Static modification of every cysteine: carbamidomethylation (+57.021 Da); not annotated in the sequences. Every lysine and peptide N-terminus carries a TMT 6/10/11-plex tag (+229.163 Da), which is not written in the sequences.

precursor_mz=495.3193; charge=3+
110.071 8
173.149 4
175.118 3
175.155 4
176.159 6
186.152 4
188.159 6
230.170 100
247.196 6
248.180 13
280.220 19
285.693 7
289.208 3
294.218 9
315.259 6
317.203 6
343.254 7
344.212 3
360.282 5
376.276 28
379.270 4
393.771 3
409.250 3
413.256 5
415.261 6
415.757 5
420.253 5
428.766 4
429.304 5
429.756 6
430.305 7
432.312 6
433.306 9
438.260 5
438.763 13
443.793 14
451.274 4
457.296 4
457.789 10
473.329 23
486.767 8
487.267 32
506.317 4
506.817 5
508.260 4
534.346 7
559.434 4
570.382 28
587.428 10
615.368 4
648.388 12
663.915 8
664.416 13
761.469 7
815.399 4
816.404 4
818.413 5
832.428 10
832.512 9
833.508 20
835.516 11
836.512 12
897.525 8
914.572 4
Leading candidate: KPTEPPK
Confidence in the match: 90%
Modified residues: only the fixed ones
Elemental formula: C60[13C]12H121N12[15N]3O17
Precursor mass error: -1.2 ppm
Share of listed intensity explained: 38%
Protein match: Protein FAM193A (Fam193a, Q8CGI1)
Residues: 1069-1075
Protein's organism: Mus musculus
Residues whose order the peaks leave open: P2-E4
Peak annotations: 230.170 [intact tag], 285.693 [y3 2+], 294.218 [b1 2+], 376.276 [y1], 457.789 [b4 2+], 473.329 [y2], 506.317 [b5 2+], 559.434 [a1], 570.382 [y3], 587.428 [b1], 897.525 [y6], 914.572 [b4]

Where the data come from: Organisms in this study: Homo sapiens and Mus musculus. Experimental condition: method: TMT isobaric labelling, high pH reversed-phase fractionation, nanoLC-MS/MS DDA; fraction: fraction 3. Cleaved with trypsin. The data were collected using HCD fragmentation.